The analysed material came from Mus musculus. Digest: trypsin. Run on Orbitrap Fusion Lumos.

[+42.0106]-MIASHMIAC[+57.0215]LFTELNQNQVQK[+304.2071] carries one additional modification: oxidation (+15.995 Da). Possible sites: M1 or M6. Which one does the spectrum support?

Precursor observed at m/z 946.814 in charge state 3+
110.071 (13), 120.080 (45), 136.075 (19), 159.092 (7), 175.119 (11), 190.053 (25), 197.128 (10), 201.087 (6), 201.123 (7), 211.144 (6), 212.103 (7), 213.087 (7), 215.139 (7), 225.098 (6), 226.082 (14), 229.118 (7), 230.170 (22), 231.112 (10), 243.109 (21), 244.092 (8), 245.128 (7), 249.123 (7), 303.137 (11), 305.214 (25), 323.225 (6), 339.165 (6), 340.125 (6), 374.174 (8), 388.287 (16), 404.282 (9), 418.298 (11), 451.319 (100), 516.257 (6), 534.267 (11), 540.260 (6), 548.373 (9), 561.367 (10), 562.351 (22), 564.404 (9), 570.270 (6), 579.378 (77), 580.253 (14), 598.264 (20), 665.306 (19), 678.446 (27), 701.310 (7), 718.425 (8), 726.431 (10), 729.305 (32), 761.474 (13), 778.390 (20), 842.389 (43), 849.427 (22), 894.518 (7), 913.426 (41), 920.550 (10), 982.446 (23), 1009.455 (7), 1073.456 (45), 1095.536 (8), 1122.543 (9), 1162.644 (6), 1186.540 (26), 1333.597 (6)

For b1 at 190.053, b2 at 303.137 and b5 at 598.264, M1 gives a match and placement on M6 gives none. M1 bears the modification, and the peptide is [+42.0106]-M[+15.9949]IASHMIAC[+57.0215]LFTELNQNQVQK[+304.2071].

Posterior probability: 0.99
Assigned peaks: 451.319 [y1], 579.378 [y2], 678.446 [y3], 920.550 [y5], 1162.644 [y7], 190.053 [b1], 303.137 [b2], 374.174 [b3], 598.264 [b5], 729.305 [b6], 842.389 [b7], 913.426 [b8], 1073.456 [b9], 1186.540 [b10], 1333.597 [b11], 561.367 [y2-H2O], 562.351 [y2-NH3], 534.267 [b5-CH4SO], 580.253 [b5-H2O], 665.306 [b6-CH4SO], 778.390 [b7-CH4SO], 849.427 [b8-CH4SO], 1009.455 [b9-CH4SO], 1122.543 [b10-CH4SO], 570.270 [a5], 701.310 [a6], 225.098 [int(SH)], 231.112 [int(FT-H2O)], 243.109 [int(NQ)], 249.123 [int(FT)], 110.071 [H immonium], 120.080 [F immonium], 305.214 [whole tag]